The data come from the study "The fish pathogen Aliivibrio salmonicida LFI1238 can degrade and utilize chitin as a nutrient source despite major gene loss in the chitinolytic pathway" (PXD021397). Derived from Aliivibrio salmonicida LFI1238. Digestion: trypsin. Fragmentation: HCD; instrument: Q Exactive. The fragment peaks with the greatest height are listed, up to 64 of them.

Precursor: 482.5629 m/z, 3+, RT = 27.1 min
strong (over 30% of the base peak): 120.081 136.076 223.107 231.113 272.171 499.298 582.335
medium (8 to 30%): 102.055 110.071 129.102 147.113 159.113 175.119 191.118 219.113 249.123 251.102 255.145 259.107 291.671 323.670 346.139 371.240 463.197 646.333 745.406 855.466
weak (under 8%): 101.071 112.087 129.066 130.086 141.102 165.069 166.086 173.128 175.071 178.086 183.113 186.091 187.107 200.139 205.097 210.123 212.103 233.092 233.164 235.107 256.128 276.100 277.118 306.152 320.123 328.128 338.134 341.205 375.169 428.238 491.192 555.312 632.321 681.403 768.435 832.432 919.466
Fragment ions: Imm-Q = 101.071; a1 = 102.055; Imm-R-NH3 = 112.087; Imm-F = 120.081; Imm-Y = 136.076; int(SV-CO) = 159.113; int(SS) = 175.071; y1 = 175.119; int(SV) = 187.107; int(SY-CO) = 223.107; int(SY-H2O) = 233.092; int(FS) = 235.107; a2 = 249.123; int(SY) = 251.102; y2-NH3 = 255.145; b2-H2O = 259.107; y2 = 272.171; int(M(ox)Q) = 276.100; b2 = 277.118; y5-CH4SO++ = 291.671; int(SYS-H2O) = 320.123; y5++ = 323.670; int(SYS) = 338.134; b3-H2O = 346.139; y3 = 371.240; int(VM(ox)Q) = 375.169; y4 = 499.298; y5-CH4SO = 582.335; y5 = 646.333; y6-CH4SO = 681.403; y6 = 745.406; y7-CH4SO = 768.435; y7 = 832.432; y8-CH4SO = 855.466; y8 = 919.466
Peptide call: EFSYSSVM(ox)QVPR - almost certain, 99%
Mods: oxidation on M8
Calculated monoisotopic mass: 1444.6657 Da
Matched intensity: 73%
Backbone bonds with an ion: 9 of 11
Protein's organism: Aliivibrio salmonicida
Residues whose order the peaks leave open: E1-F2, S3-Y4